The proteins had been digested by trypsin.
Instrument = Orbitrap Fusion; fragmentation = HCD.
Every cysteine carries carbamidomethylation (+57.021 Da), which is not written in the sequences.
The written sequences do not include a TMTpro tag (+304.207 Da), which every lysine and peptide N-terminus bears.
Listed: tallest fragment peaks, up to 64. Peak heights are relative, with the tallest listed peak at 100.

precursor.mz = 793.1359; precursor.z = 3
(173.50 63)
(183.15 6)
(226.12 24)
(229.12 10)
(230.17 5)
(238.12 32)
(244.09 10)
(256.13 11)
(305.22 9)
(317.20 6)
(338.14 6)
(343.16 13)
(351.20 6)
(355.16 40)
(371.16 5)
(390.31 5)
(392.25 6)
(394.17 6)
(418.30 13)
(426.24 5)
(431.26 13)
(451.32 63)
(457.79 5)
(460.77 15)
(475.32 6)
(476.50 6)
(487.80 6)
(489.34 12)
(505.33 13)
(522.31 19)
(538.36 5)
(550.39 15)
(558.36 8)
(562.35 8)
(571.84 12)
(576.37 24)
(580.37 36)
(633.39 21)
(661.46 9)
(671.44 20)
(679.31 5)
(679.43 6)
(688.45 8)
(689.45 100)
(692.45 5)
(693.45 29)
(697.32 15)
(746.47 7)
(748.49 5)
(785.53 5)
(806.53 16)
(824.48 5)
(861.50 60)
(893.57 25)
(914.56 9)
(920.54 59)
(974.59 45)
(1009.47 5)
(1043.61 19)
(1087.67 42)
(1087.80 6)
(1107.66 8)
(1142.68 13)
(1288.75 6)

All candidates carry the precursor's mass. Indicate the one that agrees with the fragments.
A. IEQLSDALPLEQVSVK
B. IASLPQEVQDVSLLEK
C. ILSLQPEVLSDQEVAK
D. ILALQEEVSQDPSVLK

B

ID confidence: secure
Interpreted peaks:
| m/z | ion |
|---|---|
| 305.22 | whole tag |
| 343.16 | int VQD |
| 355.16 | int PQE |
| 390.31 | a1 |
| 418.30 | b1 |
| 426.24 | int SLPQ |
| 451.32 | y1 |
| 489.34 | b2 |
| 558.36 | b3-18 |
| 562.35 | y2-18 |
| 576.37 | b3 |
| 580.37 | y2 |
| 661.46 | a4 |
| 671.44 | b4-18 |
| 689.45 | b4 |
| 693.45 | y3 |
| 697.32 | int PQEVQD |
| 806.53 | y4 |
| 893.57 | y5 |
| 914.56 | b6 |
| 1043.61 | b7 |
| 1107.66 | y7 |
| 1142.68 | b8 |